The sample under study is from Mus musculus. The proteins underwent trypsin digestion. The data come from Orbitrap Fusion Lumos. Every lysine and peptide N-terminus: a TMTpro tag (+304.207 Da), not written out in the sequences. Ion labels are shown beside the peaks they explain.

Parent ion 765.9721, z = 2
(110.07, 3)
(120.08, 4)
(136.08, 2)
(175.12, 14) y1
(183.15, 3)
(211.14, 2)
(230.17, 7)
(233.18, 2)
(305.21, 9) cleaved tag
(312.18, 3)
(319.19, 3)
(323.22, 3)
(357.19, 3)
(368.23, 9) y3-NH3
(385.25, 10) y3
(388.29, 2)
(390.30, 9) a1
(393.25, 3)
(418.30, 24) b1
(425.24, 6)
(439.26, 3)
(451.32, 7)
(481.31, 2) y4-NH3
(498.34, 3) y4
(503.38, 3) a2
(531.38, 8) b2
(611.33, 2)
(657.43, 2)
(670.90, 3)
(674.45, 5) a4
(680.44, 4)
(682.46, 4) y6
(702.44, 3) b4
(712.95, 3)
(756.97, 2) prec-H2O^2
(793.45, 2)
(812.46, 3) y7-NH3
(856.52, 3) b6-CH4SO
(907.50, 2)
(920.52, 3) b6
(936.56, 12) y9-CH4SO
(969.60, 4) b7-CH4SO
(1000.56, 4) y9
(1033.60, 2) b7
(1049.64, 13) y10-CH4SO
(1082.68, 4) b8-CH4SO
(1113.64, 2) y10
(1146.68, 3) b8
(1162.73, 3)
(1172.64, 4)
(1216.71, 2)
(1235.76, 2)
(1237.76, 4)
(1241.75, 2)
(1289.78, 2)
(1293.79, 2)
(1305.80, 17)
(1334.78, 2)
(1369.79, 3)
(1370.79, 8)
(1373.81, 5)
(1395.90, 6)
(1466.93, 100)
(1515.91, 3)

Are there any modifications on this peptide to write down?
Yes. Modification list: oxidation on M5.

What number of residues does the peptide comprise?
11 residues in total.

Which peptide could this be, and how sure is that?
LIGNM[Oxidation]ALLPLR [firm]

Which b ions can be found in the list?
b1, b2, b4, b6, b7 and b8.

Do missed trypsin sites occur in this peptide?
There are none.